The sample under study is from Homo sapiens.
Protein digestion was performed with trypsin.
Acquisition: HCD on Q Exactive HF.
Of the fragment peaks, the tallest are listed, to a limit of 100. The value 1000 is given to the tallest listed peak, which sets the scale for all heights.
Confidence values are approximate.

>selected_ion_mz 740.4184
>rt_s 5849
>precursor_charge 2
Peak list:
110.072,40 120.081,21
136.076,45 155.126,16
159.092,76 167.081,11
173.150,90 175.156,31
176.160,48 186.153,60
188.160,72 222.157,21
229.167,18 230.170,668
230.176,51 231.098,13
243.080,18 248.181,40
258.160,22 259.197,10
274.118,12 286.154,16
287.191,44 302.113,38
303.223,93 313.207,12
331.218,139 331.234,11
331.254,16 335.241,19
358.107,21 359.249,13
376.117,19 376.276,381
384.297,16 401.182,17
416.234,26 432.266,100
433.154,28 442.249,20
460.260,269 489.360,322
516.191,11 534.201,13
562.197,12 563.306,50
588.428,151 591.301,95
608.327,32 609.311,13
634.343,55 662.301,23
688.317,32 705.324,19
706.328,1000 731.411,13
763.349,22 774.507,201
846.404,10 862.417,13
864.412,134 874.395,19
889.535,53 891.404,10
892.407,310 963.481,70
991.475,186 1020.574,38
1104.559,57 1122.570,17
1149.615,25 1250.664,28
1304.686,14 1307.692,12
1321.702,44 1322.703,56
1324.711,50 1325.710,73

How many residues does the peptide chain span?
Its length is 8 residues.

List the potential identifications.
* [TMT6plex]-TEMDWVLK[TMT6plex] (prob. 99%)

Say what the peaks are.
mz,ion
159.092,Imm-W
230.170,intact tag
258.160,internal WV-28
274.118,internal DW-28
286.154,internal WV
302.113,internal DW
303.223,a1
331.218,b1
358.107,internal EMD-18
359.249,y1-17
376.117,internal EMD
376.276,y1
401.182,internal DWV
432.266,a2
433.154,internal MDW
442.249,b2-18
460.260,b2
489.360,y2
562.197,internal EMDW
563.306,a3
588.428,y3
591.301,b3
688.317,b4-18
706.328,b4
731.411,precursor-18(2+)
774.507,y4
864.412,a5
874.395,b5-18
889.535,y5
892.407,b5
963.481,a6
991.475,b6
1020.574,y6
1104.559,b7
1149.615,y7